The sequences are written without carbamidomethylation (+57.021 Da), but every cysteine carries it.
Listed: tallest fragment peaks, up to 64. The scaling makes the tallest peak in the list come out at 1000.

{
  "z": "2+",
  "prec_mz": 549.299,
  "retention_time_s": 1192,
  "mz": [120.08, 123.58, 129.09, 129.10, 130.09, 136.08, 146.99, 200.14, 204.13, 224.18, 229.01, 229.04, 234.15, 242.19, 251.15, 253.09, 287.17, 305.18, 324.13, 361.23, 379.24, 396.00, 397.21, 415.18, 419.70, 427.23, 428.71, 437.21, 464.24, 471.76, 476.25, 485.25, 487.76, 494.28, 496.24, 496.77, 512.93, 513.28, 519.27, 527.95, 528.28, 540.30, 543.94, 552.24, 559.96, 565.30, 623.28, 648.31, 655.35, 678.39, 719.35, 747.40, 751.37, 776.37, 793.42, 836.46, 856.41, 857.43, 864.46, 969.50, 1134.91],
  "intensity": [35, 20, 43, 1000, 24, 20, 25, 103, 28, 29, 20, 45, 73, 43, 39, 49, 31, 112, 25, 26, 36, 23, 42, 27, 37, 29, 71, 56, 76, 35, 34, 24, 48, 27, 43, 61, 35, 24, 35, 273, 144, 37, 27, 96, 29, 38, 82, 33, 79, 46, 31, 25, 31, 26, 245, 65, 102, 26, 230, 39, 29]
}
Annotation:
* 234.15 = y2
* 305.18 = y3
* 719.35 = y7
* 856.41 = y8
* 428.71 = y8^2+
* 969.50 = y9
* 485.25 = y9^2+
* 242.19 = b2
* 379.24 = b3
* 494.28 = b4
* 565.30 = b5
* 678.39 = b6
* 793.42 = b7
* 397.21 = b7^2+
* 864.46 = b8
* 287.17 = y3-H2O
* 419.70 = y8-H2O^2+
* 476.25 = y9-H2O^2+
* 224.18 = b2-H2O
* 361.23 = b3-H2O
* 540.30 = precursor-H2O^2+
* 324.13 = internal HDA
* 415.18 = internal DALD
* 437.21 = internal LHDA
What it could be:
#1 KLHDALDAKS	99%
Elemental formula: C47H80N14O16
Calculated monoisotopic mass: 1096.5877 Da
Bonds covered: 8 of 9
Source protein: Fumarate hydratase, mitochondrial (FH, P07954)
Protein positions: 213-222
Residues whose order the peaks leave open: K9-S10

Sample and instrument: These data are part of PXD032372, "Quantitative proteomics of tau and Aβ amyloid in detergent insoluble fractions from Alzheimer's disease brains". Taxonomy: Homo sapiens. Proteins were digested with Lys-N. Instrument: Orbitrap Eclipse (fragmentation by HCD).